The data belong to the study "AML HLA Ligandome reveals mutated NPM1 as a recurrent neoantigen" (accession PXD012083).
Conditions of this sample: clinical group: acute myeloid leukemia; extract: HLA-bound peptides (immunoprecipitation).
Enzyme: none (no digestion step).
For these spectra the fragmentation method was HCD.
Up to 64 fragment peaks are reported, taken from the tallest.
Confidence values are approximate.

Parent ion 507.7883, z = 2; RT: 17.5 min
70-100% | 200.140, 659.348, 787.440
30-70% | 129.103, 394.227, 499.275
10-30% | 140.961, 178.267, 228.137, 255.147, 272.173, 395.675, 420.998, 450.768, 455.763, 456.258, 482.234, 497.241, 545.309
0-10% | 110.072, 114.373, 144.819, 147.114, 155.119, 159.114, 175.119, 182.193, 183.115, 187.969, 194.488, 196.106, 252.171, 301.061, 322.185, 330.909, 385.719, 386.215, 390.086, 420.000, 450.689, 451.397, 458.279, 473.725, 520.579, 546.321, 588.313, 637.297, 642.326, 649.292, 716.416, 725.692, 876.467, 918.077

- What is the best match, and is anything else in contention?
  NIKNSSVPR
ID confidence: high
Close rivals: none found

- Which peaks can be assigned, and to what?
  175.119 is y1, 200.140 is a2, 228.137 is b2, 255.147 is y2-17, 272.173 is y2, 394.227 is y7(2+), 450.768 is y8(2+), 458.279 is y4, 499.275 is precursor-17(2+), 545.309 is y5, 642.326 is y6-17, 659.348 is y6, 787.440 is y7

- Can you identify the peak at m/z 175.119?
  m/z: 175.119 | Ion: y1 | Description: the last residue (R), charge 1+

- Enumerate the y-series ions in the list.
  y1, y2, y4, y5, y6, y7 and y8.